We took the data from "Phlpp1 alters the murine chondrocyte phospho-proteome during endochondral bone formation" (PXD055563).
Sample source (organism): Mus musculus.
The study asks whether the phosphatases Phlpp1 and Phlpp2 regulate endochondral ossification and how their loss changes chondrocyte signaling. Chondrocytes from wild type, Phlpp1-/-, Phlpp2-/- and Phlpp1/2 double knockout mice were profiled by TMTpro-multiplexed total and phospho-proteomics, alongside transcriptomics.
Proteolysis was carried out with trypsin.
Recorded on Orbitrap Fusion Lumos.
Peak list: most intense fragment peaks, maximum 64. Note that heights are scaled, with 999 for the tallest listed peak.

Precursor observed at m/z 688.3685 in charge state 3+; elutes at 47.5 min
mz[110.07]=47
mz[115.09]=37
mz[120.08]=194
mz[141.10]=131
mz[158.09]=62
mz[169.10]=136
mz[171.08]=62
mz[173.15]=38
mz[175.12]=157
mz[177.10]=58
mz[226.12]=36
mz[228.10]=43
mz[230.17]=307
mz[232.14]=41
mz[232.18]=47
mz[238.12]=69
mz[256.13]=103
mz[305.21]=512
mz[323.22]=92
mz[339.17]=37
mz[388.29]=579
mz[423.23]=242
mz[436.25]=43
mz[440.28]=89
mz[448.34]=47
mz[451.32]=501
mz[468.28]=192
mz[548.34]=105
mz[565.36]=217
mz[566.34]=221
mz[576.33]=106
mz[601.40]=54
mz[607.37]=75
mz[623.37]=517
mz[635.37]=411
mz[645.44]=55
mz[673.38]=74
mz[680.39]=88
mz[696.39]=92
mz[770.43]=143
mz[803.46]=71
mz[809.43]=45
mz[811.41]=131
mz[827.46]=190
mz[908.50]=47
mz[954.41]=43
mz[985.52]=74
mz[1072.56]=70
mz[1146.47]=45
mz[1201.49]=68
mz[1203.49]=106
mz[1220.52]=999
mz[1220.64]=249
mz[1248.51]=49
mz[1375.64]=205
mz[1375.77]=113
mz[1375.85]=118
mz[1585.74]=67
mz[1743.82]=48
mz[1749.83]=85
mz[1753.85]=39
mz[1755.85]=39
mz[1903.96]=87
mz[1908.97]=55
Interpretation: SDK(+304.21)PASTSGTGFGDK(+304.21), probability 0.99
Mods: a TMTpro tag on K3 and a TMTpro tag on K15; Molecular formula: C76[13C]14H145N19[15N]4O31; Precursor mass error: +0.4 ppm; Bonds covered: 9 of 14; Protein match: Nuclear pore complex protein Nup153 (Nup153, E9Q3G8); Taxon: Mus musculus
What each peak is: 120.08 [imm. F]; 238.12 [internal PAS-H2O]; 256.13 [internal PAS]; 305.21 [whole tag]; 451.32 [y1]; 548.34 [y2-H2O]; 566.34 [y2]; 601.40 [internal K(+304.21)PA]; 607.37 [a3]; 623.37 [y3]; 635.37 [b3]; 770.43 [y4]; 803.46 [b5]; 827.46 [y5]; 985.52 [y7]; 1072.56 [y8]